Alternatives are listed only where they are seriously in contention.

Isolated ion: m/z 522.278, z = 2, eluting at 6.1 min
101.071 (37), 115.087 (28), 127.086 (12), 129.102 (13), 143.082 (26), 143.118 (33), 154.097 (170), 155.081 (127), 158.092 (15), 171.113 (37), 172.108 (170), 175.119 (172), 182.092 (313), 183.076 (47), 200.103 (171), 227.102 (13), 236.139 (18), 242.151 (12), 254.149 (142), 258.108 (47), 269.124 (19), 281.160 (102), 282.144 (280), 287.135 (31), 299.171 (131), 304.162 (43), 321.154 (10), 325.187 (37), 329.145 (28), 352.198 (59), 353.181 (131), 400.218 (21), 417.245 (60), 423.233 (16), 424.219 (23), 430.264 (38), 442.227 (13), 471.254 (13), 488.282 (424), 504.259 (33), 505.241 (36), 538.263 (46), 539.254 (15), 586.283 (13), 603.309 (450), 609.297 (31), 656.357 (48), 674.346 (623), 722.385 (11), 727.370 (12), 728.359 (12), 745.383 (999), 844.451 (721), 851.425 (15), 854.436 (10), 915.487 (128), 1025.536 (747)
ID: QAVAADALER 99%
Monoisotopic mass: 1042.5407 Da | Precursor neutral mass: 1042.541 Da | Order taken from the database: none
Annotated peaks: a1+ at 101.071, internal-AA-CO at 115.087, internal-AA at 143.082, internal-AV-CO at 143.118, y1-NH3+ at 158.092, internal-AV at 171.113, a2+ at 172.108, y1+ at 175.119, b2-H2O+ at 182.092, b2-NH3+ at 183.076, b2+ at 200.103, internal-AVA at 242.151, internal-AAD at 258.108, b3-H2O+ at 281.160, b3-NH3+ at 282.144, y2-NH3+ at 287.135, b3+ at 299.171, y2+ at 304.162, internal-AADA at 329.145, b4-H2O+ at 352.198, b4-NH3+ at 353.181, y3-NH3+ at 400.218, y3+ at 417.245, b5-H2O+ at 423.233, b5-NH3+ at 424.219, y4-NH3+ at 471.254, y4+ at 488.282, b6-H2O+ at 538.263, y5-NH3+ at 586.283, y5+ at 603.309, b7-H2O+ at 609.297, y6+ at 674.346, b8-H2O+ at 722.385, y7-H2O+ at 727.370, y7-NH3+ at 728.359, y7+ at 745.383, y8+ at 844.451, b9-H2O+ at 851.425, y9+ at 915.487

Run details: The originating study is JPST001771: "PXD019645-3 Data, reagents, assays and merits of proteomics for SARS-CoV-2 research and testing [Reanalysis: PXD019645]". Recorded for this sample: material: cells. The peptides result from digestion with trypsin. For these measurements the instrument was Orbitrap Fusion Lumos.